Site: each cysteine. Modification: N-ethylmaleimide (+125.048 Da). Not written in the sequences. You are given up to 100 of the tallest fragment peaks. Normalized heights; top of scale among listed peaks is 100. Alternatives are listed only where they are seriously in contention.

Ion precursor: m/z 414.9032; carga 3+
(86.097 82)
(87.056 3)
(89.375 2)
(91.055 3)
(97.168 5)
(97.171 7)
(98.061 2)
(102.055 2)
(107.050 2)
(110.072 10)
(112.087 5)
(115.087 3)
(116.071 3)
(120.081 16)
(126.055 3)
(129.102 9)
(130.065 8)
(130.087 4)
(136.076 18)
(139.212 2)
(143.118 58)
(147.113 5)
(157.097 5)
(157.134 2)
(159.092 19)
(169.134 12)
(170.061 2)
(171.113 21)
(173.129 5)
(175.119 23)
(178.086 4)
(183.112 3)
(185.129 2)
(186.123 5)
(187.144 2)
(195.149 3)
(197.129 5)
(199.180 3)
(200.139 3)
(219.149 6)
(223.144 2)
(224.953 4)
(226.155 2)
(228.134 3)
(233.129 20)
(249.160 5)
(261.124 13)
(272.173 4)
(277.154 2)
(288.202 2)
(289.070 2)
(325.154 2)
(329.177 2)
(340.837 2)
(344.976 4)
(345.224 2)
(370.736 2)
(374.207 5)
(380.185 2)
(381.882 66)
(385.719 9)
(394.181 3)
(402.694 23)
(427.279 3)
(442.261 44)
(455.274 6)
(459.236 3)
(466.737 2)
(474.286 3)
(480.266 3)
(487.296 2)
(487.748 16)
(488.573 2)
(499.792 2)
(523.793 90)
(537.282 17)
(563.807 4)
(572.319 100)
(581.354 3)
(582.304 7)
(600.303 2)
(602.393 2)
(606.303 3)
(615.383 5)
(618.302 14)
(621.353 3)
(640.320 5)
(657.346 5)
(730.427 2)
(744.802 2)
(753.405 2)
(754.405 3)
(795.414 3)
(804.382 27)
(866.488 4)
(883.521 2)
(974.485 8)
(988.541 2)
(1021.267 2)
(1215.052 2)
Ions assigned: 175.119: y1 +R, 657.346: y4 +YYR, 329.177: y4++, 385.719: y5++ +L, 883.521: y6 +L, 442.261: y6++, 523.793: y7++ +Y, 572.319: y8++ +P, 381.882: y8+++, 197.129: b2 +VP, 640.320: y4-NH3, 753.405: y5-NH3, 866.488: y6-NH3, 563.807: y8-NH3++, 169.134: a2, 233.129: int. PY-CO, 249.160: int. YL-CO, 261.124: int. PY, 277.154: int. YL, 374.207: int. PYL, 487.296: int. PYLL, 86.097: immonium L/I, 112.087: immonium R-NH3, 136.076: immonium Y
Putative IDs:
  VPYLLYYRR	0.99
PTMs: none
Elemental formula: C61H91N15O13
Monoisotopic mass: 1241.6921 Da
Mass error: -3.5 ppm
Matched intensity: 54%
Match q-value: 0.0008
Source protein: ubiquitinyl hydrolase 1 (Usp10, Q9W0L7)
Protein's organism: Drosophila melanogaster
Observed mass: 1241.688 Da

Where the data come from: Biological source: Drosophila melanogaster. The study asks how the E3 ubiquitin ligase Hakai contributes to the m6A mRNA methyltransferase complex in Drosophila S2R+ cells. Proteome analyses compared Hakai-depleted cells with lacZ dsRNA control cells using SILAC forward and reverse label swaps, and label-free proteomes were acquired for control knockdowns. Sample conditions: strain: S2R+; material: cells; genotype: control knockdown (lacZ dsRNA). Protease: trypsin. These are HCD spectra acquired on Q Exactive Plus.